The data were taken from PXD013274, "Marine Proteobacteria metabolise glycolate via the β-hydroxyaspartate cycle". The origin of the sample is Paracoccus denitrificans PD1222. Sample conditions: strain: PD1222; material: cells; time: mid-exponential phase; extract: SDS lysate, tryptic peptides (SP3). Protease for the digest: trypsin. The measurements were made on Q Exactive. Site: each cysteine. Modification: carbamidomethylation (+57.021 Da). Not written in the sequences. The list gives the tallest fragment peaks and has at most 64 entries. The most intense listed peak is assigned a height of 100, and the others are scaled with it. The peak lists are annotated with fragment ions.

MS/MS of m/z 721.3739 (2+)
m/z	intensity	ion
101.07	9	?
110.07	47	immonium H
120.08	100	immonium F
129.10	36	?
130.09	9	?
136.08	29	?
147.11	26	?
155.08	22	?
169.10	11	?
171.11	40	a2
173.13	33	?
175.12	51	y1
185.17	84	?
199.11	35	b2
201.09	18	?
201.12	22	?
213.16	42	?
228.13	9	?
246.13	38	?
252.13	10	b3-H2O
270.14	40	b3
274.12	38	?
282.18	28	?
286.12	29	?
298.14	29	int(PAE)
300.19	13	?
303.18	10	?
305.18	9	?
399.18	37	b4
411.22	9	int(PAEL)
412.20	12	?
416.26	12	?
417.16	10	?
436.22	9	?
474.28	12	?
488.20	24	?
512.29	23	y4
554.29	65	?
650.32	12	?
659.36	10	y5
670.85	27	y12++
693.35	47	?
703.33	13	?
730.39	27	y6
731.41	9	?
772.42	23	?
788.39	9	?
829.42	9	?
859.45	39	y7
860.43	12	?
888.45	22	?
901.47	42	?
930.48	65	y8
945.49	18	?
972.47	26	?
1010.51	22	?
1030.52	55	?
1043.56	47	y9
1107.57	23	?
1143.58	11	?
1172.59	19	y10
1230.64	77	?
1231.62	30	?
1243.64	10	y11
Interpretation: TPAELAEAFHVTR
Match probability: 99%
Monoisotopic mass: 1440.7361 Da; Intensity explained: 37%; Bonds covered: 10 of 12; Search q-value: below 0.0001; Protein's organism: Paracoccus denitrificans; Order not fixed by the main ion series: H10-T12
Likely interfering peptide: IVSIEEQEVAGLR/2 at m/z 721.90, with 213.16: b2; 300.19: b3; 416.26: y4; 772.42: y7; 901.47: y8